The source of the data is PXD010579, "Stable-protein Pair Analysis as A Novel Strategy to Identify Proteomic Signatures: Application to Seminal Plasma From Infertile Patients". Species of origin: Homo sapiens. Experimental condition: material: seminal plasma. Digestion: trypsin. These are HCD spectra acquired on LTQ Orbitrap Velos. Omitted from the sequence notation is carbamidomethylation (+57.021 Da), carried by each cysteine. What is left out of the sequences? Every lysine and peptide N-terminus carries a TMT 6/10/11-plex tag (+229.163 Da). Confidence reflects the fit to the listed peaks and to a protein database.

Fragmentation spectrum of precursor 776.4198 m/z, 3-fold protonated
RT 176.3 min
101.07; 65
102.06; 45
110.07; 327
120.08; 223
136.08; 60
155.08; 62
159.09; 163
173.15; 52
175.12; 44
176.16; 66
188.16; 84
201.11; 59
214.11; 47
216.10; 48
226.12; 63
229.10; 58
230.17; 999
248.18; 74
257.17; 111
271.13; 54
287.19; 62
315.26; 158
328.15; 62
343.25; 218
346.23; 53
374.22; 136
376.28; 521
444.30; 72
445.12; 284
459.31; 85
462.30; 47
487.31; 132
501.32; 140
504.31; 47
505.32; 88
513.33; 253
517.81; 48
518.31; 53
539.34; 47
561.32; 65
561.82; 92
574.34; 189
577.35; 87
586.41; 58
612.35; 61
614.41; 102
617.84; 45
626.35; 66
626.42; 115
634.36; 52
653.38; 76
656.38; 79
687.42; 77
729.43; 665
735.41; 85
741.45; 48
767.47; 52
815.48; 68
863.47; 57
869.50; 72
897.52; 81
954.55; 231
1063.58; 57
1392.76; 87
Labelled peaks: 102.06 (E immonium) | 110.07 (H immonium) | 120.08 (F immonium) | 155.08 (int. GP) | 201.11 (int. PM-CO) | 226.12 (int. PAG) | 229.10 (int. PM) | 230.17 (cleaved tag) | 257.17 (y(2)^2) | 315.26 (a(1)) | 343.25 (b(1)) | 376.28 (y(1)) | 444.30 (b(2)) | 501.32 (b(3)) | 513.33 (y(2)) | 586.41 (a(4)) | 614.41 (b(4)) | 626.42 (y(3)) | 729.43 (b(5)) | 741.45 (y(4)) | 869.50 (y(6)) | 897.52 (b(7)) | 954.55 (b(8))
Sequences that fit: {"ITGLDPAGPMFEGADIHK": "99%"}
Modifications: only the fixed ones
Chemical formula: C99[13C]8H169N23[15N]2O30S
Precursor error: -0.9 ppm
Bond coverage: 12 of 17
Protein: Endothelial lipase (LIPG, Q9Y5X9)
Observed mass: 2326.238 Da